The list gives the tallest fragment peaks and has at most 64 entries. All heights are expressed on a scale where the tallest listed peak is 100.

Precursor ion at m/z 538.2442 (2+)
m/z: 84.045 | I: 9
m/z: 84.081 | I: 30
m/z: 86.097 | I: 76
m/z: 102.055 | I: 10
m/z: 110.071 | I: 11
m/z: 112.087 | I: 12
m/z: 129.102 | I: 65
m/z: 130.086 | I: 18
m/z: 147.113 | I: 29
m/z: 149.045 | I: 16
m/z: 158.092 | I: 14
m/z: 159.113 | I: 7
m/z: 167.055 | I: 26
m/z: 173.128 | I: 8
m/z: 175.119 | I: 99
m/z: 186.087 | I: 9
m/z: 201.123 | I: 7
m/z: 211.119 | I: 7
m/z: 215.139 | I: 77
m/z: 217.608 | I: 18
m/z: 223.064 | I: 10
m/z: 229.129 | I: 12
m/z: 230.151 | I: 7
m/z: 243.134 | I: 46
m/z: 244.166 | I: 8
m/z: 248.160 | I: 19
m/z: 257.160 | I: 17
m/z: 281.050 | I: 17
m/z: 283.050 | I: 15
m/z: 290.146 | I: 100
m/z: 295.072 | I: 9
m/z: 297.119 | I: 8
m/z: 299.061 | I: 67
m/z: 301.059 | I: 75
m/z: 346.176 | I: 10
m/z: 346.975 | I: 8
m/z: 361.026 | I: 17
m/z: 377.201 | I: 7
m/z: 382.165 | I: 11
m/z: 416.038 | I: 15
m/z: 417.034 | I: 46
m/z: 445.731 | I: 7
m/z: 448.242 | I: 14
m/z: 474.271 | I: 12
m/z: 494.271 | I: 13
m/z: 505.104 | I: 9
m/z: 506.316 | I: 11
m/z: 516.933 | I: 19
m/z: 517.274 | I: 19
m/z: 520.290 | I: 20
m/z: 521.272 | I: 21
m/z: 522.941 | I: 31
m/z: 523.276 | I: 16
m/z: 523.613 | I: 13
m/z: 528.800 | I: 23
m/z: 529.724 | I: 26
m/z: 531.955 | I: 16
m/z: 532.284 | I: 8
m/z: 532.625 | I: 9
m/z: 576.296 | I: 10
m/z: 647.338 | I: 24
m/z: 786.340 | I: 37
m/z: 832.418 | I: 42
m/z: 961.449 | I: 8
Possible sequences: {"RYSTYDDR": "fairly high"}
Monoisotopic mass: 1074.4730 Da
Mass error: +0.8 ppm
Bond coverage: 2 of 7
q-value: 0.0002
Source protein: BTB/POZ domain-containing adapter for CUL3-mediated RhoA degradation protein 2 (Tnfaip1, O70479)
Species: Mus musculus
Ion assignments:
imm. R-NH3 112.087
y1-NH3 158.092
y1 175.119
y2 290.146
prec-NH3++ 529.724
b6 786.340
Probable second peptide in the scan: LEGQAQAETK/2 at m/z 537.77, with y1 147.113, b2 243.134, y2 248.160, y3 377.201, y4 448.242, y5 576.296, y6 647.338, y8 832.418

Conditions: Source species: Mus musculus. Conditions of this sample: strain: NRAS-mutated mouse melanoma cells; material: cultured melanoma cells; medium: HAM F-12 with 10% fetal bovine serum; extract: anti-ARAF immunoprecipitation, on-bead tryptic digest. The enzyme used for digestion was trypsin. These are HCD spectra acquired on Q Exactive HF-X.